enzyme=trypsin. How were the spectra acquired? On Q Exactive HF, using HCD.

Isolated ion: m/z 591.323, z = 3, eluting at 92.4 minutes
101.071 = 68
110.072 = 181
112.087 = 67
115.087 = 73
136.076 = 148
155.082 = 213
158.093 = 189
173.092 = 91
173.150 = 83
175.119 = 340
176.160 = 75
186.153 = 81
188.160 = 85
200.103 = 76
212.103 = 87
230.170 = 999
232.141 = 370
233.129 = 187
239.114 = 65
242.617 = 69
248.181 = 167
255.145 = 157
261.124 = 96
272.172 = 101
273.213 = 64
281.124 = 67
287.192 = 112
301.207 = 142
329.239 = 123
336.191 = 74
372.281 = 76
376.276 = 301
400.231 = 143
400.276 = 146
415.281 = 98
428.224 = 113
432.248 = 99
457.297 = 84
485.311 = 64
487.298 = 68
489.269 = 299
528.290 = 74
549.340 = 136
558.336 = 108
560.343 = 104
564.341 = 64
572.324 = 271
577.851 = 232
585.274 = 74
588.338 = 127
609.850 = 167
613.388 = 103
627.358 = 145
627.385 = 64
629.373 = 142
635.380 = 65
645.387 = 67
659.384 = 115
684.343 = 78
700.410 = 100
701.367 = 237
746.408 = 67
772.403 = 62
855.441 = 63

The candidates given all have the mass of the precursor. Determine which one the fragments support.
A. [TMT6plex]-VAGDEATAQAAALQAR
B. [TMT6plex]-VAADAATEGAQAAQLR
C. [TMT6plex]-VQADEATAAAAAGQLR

Best fit: A
How many b and y ions match? 11 for A, 5 for B and 4 for C.

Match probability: 99%
Peak identities:
* 101.071 = immonium Q
* 112.087 = immonium R-NH3
* 158.093 = y1-NH3
* 175.119 = y1
* 230.170 = tag ion
* 329.239 = b1
* 372.281 = a2
* 400.276 = b2
* 457.297 = b3
* 487.298 = y4
* 558.336 = y5
* 572.324 = b4
* 629.373 = y6
* 700.410 = y7
* 701.367 = b5
* 772.403 = b6
* 855.441 = b7-H2O